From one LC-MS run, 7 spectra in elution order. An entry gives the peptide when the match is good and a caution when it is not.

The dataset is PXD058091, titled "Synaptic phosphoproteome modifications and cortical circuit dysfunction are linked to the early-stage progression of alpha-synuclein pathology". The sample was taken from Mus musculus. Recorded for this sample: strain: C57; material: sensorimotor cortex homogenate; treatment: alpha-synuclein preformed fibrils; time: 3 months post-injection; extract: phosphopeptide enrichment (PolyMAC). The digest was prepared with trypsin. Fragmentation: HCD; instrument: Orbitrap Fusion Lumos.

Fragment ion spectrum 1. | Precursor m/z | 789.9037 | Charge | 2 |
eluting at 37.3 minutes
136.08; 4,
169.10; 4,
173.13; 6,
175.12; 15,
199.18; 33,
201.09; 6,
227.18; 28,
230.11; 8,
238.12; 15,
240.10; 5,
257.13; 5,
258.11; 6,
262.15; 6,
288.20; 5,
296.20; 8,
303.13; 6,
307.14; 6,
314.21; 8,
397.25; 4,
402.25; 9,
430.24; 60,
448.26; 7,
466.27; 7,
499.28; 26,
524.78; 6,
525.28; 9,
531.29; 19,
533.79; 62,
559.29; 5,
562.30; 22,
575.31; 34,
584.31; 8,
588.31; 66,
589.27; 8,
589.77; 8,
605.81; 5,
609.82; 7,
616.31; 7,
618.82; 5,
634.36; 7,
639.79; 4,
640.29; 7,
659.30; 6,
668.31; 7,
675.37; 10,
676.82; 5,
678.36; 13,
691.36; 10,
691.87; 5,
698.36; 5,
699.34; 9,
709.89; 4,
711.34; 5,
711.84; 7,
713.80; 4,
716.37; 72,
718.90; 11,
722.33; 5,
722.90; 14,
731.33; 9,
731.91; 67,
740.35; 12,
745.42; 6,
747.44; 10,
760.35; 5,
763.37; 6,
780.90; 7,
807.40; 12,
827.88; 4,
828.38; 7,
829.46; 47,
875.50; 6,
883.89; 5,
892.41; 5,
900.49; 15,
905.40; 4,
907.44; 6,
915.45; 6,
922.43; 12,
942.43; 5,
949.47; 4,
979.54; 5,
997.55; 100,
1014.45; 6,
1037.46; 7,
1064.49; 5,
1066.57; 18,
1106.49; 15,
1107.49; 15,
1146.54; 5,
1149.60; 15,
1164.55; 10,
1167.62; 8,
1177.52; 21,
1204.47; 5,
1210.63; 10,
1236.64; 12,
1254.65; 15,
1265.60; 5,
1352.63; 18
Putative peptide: LLSTS[Phospho]PALQGTPASR
Estimated confidence: 99%
Peak identities: [(175.12, "y1"), (262.15, "y2"), (430.24, "y4"), (531.29, "y5"), (588.31, "y6"), (716.37, "y7"), (829.46, "y8"), (900.49, "y9"), (997.55, "y10"), (499.28, "y10²⁺"), (1164.55, "y11"), (1265.60, "y12"), (1352.63, "y13"), (676.82, "y13²⁺"), (227.18, "b2"), (314.21, "b3"), (698.36, "y7-H2O"), (699.34, "y7-NH3"), (979.54, "y10-H2O"), (1066.57, "y11-H3PO4"), (1146.54, "y11-H2O"), (533.79, "y11-H3PO4²⁺"), (1167.62, "y12-H3PO4"), (584.31, "y12-H3PO4²⁺"), (1254.65, "y13-H3PO4"), (668.31, "y13-NH3²⁺"), (296.20, "b3-H2O"), (397.25, "b4-H2O"), (199.18, "a2"), (780.90, "p-H2O²⁺"), (169.10, "internal-PA")]

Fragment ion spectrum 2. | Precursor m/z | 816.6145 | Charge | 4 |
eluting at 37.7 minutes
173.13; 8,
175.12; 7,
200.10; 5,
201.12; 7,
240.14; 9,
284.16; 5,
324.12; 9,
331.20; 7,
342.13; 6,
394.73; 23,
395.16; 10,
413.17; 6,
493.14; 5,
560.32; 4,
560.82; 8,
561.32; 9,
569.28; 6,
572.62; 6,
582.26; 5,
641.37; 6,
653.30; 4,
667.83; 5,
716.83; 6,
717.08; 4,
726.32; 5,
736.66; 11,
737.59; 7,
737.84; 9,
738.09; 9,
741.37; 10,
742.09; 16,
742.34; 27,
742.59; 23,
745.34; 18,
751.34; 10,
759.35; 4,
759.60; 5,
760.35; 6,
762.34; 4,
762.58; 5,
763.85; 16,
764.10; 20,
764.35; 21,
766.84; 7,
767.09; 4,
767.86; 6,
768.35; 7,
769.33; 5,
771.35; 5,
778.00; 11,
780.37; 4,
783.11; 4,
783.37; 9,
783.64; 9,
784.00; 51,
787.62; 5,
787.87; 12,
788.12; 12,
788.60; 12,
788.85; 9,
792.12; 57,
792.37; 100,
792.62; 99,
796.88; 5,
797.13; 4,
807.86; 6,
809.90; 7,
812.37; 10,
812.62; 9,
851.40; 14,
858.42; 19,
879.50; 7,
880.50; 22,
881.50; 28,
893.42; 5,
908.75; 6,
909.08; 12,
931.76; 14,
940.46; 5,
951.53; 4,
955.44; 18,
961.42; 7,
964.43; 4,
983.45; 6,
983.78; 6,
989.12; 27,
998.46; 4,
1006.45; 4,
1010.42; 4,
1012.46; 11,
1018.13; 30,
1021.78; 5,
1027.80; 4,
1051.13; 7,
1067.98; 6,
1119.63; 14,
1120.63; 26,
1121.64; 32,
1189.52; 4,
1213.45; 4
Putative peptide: ISTAS[Phospho]GDGRHYC[Carbamidomethyl]YPHFTC[Carbamidomethyl]AVDTENIRR
Estimated confidence: 30%
Runners-up: IST[Phospho]ASGDGRHYC[Carbamidomethyl]YPHFTC[Carbamidomethyl]AVDTENIRR, probability 25%; ISTASGDGRHY[Phospho]C[Carbamidomethyl]YPHFTC[Carbamidomethyl]AVDTENIRR, probability 10%; IS[Phospho]TASGDGRHYC[Carbamidomethyl]YPHFTC[Carbamidomethyl]AVDTENIRR, probability 10%
These differ only in where the modification sits.
Peak identities for the leading candidate: [(175.12, "y1"), (394.73, "y6²⁺"), (667.83, "y11²⁺"), (741.37, "y12²⁺"), (809.90, "y13²⁺"), (858.42, "y14²⁺"), (572.62, "y14³⁺"), (780.37, "y18³⁺"), (851.40, "y20³⁺"), (908.75, "y22³⁺"), (964.43, "y23³⁺"), (1021.78, "y25³⁺"), (201.12, "b2"), (284.16, "b3-H2O"), (1189.52, "b21-H3PO4²⁺"), (173.13, "a2"), (792.12, "p-H3PO4⁴⁺"), (812.37, "p-NH3⁴⁺"), (792.37, "p-H3PO4⁴⁺ M+1"), (792.62, "p-H3PO4⁴⁺ M+2"), (812.62, "p-NH3⁴⁺ M+1"), (909.08, "y22³⁺ M+1")]

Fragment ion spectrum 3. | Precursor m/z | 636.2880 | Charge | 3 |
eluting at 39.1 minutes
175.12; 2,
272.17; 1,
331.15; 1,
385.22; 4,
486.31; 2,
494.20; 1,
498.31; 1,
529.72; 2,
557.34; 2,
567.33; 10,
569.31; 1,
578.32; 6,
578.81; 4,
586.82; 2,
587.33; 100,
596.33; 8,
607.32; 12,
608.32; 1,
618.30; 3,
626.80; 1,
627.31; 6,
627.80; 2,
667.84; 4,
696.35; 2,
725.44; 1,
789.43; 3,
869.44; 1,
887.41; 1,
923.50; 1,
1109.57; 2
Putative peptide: GLC[Carbamidomethyl]SGPGAGEES[Phospho]PAATLPR
Estimated confidence: 90%
Peak identities: [(175.12, "y1"), (272.17, "y2"), (486.31, "y4"), (557.34, "y5"), (725.44, "y7"), (331.15, "b3"), (923.50, "y9-H3PO4"), (1109.57, "y11-H3PO4"), (667.84, "y14-H3PO4²⁺"), (696.35, "y15-H3PO4²⁺")]

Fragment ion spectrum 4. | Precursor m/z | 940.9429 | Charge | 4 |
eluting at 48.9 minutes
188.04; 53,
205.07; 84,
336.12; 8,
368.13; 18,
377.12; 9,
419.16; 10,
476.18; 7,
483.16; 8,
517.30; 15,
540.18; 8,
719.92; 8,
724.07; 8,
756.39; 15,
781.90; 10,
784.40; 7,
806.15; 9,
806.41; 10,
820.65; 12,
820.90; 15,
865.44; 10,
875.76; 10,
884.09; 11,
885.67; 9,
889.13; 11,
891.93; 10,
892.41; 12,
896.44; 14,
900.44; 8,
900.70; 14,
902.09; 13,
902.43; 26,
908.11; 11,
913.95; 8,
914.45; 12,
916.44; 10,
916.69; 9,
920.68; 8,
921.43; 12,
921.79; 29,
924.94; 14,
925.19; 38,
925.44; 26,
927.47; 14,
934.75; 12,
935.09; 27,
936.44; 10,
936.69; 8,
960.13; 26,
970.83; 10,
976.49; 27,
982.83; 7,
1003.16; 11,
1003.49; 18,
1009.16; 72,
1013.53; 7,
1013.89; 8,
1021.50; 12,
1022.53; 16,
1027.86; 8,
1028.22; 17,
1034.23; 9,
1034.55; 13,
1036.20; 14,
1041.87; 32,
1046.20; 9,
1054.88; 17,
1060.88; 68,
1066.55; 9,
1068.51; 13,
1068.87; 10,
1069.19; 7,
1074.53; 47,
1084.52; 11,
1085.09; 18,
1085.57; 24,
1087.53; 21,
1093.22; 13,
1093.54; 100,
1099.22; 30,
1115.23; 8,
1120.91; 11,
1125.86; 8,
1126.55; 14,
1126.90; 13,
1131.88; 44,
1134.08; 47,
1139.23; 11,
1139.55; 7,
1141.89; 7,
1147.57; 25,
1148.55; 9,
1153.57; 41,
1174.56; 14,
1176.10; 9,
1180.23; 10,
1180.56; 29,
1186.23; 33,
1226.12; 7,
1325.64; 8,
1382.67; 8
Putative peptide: GM[Oxidation]YDGPVFDLTTT[Phospho]PKGGTPAGSTRGS[Phospho]PTRPNPPVR
Estimated confidence: 35%
Runners-up: GM[Oxidation]YDGPVFDLTTT[Phospho]PKGGTPAGS[Phospho]TRGSPTRPNPPVR, probability 15%; GM[Oxidation]YDGPVFDLTT[Phospho]TPKGGTPAGSTRGS[Phospho]PTRPNPPVR, probability 10%; GM[Oxidation]YDGPVFDLT[Phospho]TTPKGGTPAGSTRGS[Phospho]PTRPNPPVR, probability 10%
These differ only in where the modification sits.
Peak identities for the leading candidate: [(517.30, "y9²⁺"), (865.44, "y16²⁺"), (913.95, "y17²⁺"), (1021.50, "y20²⁺"), (1085.57, "y21²⁺"), (1134.08, "y22²⁺"), (756.39, "y22³⁺"), (1325.64, "y25²⁺"), (884.09, "y25³⁺"), (921.79, "y26³⁺"), (960.13, "y27³⁺"), (1009.16, "y28³⁺"), (1074.53, "y30³⁺"), (1093.54, "y31³⁺"), (1131.88, "y32³⁺"), (1186.23, "y33³⁺"), (205.07, "b2"), (368.13, "b3"), (483.16, "b4"), (540.18, "b5"), (820.90, "y15-H2O²⁺"), (1085.09, "y22-H3PO4²⁺"), (1226.12, "y24-H3PO4²⁺"), (419.16, "b4-CH4SO"), (476.18, "b5-CH4SO"), (916.44, "p-H3PO4⁴⁺"), (924.94, "p-CH4SO⁴⁺"), (936.44, "p-H2O⁴⁺"), (936.69, "p-NH3⁴⁺"), (336.12, "internal-YDG"), (914.45, "y17²⁺ M+1"), (916.69, "p-H3PO4⁴⁺ M+1"), (925.19, "p-CH4SO⁴⁺ M+1"), (925.44, "p-CH4SO⁴⁺ M+2")]

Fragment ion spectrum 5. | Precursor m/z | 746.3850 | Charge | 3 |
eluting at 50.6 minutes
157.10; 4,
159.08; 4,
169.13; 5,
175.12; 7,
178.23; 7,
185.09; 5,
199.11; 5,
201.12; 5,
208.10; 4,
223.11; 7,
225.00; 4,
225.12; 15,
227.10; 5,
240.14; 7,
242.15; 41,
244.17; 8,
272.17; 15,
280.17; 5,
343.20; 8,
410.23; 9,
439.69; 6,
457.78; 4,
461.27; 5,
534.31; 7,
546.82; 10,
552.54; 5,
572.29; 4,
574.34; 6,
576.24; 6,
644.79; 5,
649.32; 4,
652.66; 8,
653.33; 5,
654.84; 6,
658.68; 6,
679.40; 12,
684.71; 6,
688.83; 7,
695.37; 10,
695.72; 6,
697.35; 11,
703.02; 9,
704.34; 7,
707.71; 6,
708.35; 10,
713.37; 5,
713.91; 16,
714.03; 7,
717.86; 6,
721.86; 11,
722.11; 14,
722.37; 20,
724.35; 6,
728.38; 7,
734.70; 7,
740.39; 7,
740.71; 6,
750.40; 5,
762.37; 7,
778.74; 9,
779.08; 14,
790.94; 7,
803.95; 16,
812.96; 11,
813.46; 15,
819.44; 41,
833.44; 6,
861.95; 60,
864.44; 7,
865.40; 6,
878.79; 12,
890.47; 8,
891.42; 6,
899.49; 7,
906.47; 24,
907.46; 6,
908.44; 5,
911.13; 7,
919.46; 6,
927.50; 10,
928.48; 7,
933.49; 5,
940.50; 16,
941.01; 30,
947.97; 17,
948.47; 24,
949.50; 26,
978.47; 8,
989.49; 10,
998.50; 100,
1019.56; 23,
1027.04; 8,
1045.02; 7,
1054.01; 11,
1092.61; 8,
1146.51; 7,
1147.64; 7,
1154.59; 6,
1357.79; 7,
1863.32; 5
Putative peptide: LQTGDPTS[Phospho]PIKLSPTSPVYR
Estimated confidence: 99%
Peak identities: [(175.12, "y1"), (534.31, "y4"), (819.44, "y7"), (410.23, "y7²⁺"), (906.47, "y8"), (1019.56, "y9"), (1147.64, "y10"), (574.34, "y10²⁺"), (1357.79, "y12"), (679.40, "y12²⁺"), (861.95, "y15²⁺"), (919.46, "y16²⁺"), (947.97, "y17²⁺"), (998.50, "y18²⁺"), (242.15, "b2"), (343.20, "b3"), (713.91, "y13-H3PO4²⁺"), (812.96, "y15-H3PO4²⁺"), (949.50, "y18-H3PO4²⁺"), (989.49, "y18-H2O²⁺"), (1054.01, "y19-NH3²⁺"), (225.12, "b2-NH3"), (740.71, "p-NH3³⁺"), (157.10, "internal-SP-CO"), (159.08, "internal-TG"), (185.09, "internal-SP"), (199.11, "internal-PT"), (201.12, "internal-LS"), (576.24, "internal-PTS[Phospho]PI"), (704.34, "internal-PTS[Phospho]PIK"), (948.47, "y17²⁺ M+1")]

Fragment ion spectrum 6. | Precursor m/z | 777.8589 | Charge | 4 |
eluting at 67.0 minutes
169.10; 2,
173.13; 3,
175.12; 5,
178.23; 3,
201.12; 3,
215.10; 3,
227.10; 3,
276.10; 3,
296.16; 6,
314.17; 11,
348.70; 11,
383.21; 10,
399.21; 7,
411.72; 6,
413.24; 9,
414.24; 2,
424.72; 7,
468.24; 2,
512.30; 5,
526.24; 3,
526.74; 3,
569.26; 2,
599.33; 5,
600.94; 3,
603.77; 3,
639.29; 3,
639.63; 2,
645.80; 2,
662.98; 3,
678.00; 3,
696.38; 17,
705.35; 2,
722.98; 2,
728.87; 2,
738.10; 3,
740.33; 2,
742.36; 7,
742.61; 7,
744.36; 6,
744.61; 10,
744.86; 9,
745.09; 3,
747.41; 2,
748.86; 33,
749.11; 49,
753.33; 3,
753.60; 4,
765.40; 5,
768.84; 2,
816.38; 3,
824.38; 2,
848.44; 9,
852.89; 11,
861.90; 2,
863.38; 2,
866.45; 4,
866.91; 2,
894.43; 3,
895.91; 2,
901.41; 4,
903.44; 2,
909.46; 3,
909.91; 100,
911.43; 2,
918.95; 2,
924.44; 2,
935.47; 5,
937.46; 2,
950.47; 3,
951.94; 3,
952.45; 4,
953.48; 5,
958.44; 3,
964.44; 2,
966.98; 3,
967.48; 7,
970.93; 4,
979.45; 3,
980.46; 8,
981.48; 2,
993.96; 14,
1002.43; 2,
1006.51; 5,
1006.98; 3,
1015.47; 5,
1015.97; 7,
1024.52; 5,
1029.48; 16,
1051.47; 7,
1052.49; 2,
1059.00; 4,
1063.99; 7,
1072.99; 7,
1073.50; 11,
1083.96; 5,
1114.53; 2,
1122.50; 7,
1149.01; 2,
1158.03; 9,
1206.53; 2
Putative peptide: AT[Phospho]VVVEATEPEPSGSIGNPAASTS[Phospho]PSLSHR
Estimated confidence: 65%
Runners-up: ATVVVEAT[Phospho]EPEPSGSIGNPAASTS[Phospho]PSLSHR, probability 20%
These differ only in where the modification sits.
Peak identities for the leading candidate: [(175.12, "y1"), (399.21, "y3"), (512.30, "y4"), (599.33, "y5"), (696.38, "y6"), (348.70, "y6²⁺"), (863.38, "y7"), (964.44, "y8"), (1051.47, "y9"), (526.24, "y9²⁺"), (1122.50, "y10"), (645.80, "y12²⁺"), (951.94, "y19²⁺"), (753.33, "y22³⁺"), (1206.53, "b11"), (765.40, "y7-H3PO4"), (383.21, "y7-H3PO4²⁺"), (866.45, "y8-H3PO4"), (953.48, "y9-H3PO4"), (1024.52, "y10-H3PO4"), (894.43, "y18-H2O²⁺"), (967.48, "y20-H3PO4²⁺"), (526.74, "y9²⁺ M+1"), (952.45, "y19²⁺ M+1")]

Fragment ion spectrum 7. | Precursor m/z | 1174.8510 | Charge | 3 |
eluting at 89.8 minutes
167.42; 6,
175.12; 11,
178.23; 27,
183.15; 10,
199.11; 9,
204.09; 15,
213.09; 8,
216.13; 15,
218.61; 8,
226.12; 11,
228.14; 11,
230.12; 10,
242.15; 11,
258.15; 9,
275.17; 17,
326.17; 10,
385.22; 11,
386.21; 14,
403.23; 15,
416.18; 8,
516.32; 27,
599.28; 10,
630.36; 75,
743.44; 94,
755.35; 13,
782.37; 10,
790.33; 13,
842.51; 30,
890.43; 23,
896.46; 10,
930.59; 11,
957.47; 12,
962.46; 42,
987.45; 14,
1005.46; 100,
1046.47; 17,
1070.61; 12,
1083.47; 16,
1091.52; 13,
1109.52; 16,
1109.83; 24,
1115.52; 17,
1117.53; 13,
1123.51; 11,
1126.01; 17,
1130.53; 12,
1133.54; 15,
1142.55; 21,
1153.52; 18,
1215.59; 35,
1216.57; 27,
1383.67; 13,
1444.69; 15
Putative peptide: KSPDLGEYDPLTQADS[Phospho]DES[Phospho]EDDLVLNLQQK
Estimated confidence: 85%
Peak identities: [(275.17, "y2"), (403.23, "y3"), (516.32, "y4"), (630.36, "y5"), (743.44, "y6"), (842.51, "y7"), (1070.61, "y9"), (216.13, "b2"), (890.43, "b8"), (1005.46, "b9"), (1215.59, "b11"), (1444.69, "b13"), (258.15, "y2-NH3"), (385.22, "y3-H2O"), (386.21, "y3-NH3"), (199.11, "b2-NH3"), (987.45, "b9-H2O"), (213.09, "internal-PD"), (228.14, "internal-LN"), (230.12, "internal-TQ"), (242.15, "internal-LQ"), (326.17, "internal-PDL"), (416.18, "internal-TQAD")]